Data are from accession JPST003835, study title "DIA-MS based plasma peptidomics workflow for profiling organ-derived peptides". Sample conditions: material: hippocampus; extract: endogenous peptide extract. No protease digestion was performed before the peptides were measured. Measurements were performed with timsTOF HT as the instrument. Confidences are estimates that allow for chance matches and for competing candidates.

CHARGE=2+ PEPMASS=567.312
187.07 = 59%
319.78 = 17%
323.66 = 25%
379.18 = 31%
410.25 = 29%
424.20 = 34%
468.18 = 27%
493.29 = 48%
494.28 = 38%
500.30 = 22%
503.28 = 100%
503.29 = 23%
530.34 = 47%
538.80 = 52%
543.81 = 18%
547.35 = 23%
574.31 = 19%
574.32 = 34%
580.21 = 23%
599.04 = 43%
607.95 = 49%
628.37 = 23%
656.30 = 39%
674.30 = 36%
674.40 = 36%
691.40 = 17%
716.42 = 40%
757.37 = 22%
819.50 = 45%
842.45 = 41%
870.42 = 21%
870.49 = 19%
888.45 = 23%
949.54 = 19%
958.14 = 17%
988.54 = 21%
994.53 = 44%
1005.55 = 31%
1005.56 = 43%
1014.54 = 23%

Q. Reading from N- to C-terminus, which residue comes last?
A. K (lysine).

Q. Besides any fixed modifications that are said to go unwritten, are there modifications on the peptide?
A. None to report.

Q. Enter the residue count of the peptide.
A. Number of residues: 12.

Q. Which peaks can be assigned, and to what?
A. 547.35 y5, 819.50 y8 +SGK, 410.25 y8 2+, 1005.56 y10 +GE, 503.28 y10 2+, 538.80 y11 2+ +A, 888.45 b10, 494.28 y10-H2O 2+, 656.30 b8-H2O, 379.18 b9-H2O 2+

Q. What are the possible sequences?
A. GAGESGKSTIVK [0.99]